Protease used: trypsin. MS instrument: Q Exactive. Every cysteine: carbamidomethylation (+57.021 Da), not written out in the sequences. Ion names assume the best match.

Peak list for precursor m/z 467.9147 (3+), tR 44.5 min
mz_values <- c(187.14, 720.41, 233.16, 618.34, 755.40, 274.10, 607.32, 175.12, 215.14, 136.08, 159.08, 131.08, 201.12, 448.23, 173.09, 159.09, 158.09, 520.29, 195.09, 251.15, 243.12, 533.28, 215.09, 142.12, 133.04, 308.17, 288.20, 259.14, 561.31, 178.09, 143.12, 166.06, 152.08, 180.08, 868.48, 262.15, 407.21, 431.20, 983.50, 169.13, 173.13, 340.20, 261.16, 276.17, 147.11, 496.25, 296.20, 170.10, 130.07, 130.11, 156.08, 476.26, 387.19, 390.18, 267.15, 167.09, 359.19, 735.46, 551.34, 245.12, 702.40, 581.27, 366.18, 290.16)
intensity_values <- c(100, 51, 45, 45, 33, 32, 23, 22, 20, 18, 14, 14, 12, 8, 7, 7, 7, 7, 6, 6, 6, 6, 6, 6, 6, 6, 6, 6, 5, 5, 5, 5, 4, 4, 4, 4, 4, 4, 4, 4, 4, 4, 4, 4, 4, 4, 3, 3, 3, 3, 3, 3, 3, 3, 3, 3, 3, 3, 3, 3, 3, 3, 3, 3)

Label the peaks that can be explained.
158.09 = y1-NH3 | 159.09 = imm. W | 175.12 = y1 | 233.16 = a2 | 245.12 = y2-NH3 | 261.16 = b2 | 262.15 = y2 | 274.10 = int(SAD) | 308.17 = int(IHG) | 366.18 = int(DIH) | 387.19 = int(ISAD) | 431.20 = y3-NH3 | 448.23 = y3 | 561.31 = y4 | 618.34 = y5 | 755.40 = y6 | 868.48 = y7 | 983.50 = y8

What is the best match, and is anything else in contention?
FISADIHGIWSR
Match confidence: 0.99

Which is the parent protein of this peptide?
Ubiquitin-like modifier-activating enzyme 6 (UBA6, F6SA09), residues 183 to 194.

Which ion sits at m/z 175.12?
m/z 175.12 represents y1, namely the last residue (R), charge 1+.

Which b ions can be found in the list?
b2.

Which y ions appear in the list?
y1, y2, y3, y4, y5, y6, y7 and y8.